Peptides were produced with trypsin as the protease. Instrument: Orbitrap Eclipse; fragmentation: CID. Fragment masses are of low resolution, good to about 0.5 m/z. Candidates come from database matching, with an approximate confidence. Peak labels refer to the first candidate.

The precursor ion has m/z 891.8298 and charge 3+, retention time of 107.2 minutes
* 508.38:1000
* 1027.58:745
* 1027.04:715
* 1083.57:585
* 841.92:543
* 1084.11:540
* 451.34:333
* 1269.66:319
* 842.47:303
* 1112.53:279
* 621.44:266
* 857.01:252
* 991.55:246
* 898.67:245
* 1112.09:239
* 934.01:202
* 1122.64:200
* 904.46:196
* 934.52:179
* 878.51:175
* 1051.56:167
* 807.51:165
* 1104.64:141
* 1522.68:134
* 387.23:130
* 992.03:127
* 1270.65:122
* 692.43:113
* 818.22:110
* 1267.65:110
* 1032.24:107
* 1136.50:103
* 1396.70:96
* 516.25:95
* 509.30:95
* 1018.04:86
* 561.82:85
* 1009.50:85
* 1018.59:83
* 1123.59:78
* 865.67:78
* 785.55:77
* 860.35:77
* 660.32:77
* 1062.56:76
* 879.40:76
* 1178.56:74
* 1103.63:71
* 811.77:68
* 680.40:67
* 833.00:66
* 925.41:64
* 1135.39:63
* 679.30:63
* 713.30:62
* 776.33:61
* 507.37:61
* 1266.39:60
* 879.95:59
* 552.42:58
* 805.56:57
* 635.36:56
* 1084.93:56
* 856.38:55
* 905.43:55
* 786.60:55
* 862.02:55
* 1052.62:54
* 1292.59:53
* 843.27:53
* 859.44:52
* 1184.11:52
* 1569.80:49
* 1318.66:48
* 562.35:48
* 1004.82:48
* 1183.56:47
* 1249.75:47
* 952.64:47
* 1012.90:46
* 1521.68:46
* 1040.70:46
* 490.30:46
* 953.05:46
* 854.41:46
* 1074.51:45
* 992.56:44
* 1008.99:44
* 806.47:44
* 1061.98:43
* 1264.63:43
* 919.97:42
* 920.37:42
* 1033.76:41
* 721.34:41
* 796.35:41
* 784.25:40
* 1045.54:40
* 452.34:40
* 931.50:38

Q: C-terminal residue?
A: K, that is, lysine.

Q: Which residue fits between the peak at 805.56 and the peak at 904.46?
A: Between the peaks lies a gap of 98.90, matching valine (V), for which the residue mass is 99.07.

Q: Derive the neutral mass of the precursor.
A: With 1.00728 as the proton mass, (m/z − 1.00728) × 3 = 2672.468 Da.

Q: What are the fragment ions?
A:
- y1, 451.34
- y1 isotope, 452.34
- y2-H2O, 490.30
- y2, 508.38
- y2 isotope, 509.30
- b8^2+, 561.82
- y3, 621.44
- y4, 692.43
- b11^2+, 721.34
- b5, 805.56
- y5, 807.51
- b13^2+, 841.92
- y6, 878.51
- y6 isotope, 879.40
- b14^2+, 898.67
- b6, 904.46
- b6 isotope, 905.43
- b15^2+, 934.01
- y7, 991.55
- b17-H2O^2+, 1018.04
- b17^2+, 1027.04
- b7, 1051.56
- b7 isotope, 1052.62
- b18^2+, 1083.57
- y8, 1104.64
- b19^2+, 1112.53
- b8, 1122.64
- b8 isotope, 1123.59
- b9, 1269.66
- b9 isotope, 1270.65
- b12, 1569.80

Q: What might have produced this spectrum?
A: [+304.2071]-EINSGVFAFDGQLLADALGK[+304.2071]
Est. probability: 99%
Next best: none

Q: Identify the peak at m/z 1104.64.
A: The ion observed at m/z 1104.64 is y8. It represents the last 8 residues (LLADALGK), charge 1+.

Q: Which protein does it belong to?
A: Bifunctional protein GlmU (glmU, A0ABY3WSI0), residues 176 to 195.

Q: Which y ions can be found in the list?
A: y1, y2, y3, y4, y5, y6, y7 and y8.

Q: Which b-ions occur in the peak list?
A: b5, b6, b7, b8, b9, b11, b12, b13, b14, b15, b17, b18 and b19.